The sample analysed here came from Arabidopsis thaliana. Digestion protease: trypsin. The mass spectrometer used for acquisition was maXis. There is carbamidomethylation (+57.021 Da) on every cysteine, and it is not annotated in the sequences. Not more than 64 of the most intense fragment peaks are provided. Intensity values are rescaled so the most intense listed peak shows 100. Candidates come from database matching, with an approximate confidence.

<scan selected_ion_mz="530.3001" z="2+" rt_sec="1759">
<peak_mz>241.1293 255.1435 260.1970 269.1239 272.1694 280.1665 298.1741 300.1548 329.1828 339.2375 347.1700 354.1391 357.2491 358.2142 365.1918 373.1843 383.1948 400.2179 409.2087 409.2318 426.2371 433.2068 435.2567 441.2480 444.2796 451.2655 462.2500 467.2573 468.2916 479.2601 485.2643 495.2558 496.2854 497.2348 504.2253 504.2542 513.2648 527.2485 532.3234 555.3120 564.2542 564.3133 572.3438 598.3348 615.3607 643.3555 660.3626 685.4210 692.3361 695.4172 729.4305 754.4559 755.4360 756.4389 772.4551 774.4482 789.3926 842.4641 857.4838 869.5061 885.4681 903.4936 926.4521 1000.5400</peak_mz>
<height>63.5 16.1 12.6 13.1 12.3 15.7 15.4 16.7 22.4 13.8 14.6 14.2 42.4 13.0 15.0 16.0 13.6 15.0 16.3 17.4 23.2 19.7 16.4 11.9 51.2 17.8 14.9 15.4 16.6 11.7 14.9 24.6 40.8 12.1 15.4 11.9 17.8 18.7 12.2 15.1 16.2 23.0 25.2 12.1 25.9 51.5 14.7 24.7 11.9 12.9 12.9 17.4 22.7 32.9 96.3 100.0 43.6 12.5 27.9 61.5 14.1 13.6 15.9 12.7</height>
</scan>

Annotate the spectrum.
564.3133 is y4, 774.4482 is y6 +PL, 903.4936 is y7 +E, 496.2854 is b4, 643.3555 is b5 +F, 756.4389 is b6 +L, 400.2179 is y3-17, 660.3626 is y5-17, 269.1239 is b2-17, 365.1918 is b3-18, 479.2601 is b4-17, 468.2916 is a4, 615.3607 is a5, 358.2142 is internal PLF

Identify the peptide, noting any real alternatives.
REPLFLER - 99%

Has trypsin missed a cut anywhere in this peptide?
Yes: after R1 (1 in all).

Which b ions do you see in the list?
b4, b5 and b6.

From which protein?
RNA-binding KH domain-containing protein PEPPER (PEP, Q9SZH4), residues 293 to 300; number of other genes with the same peptide: 3.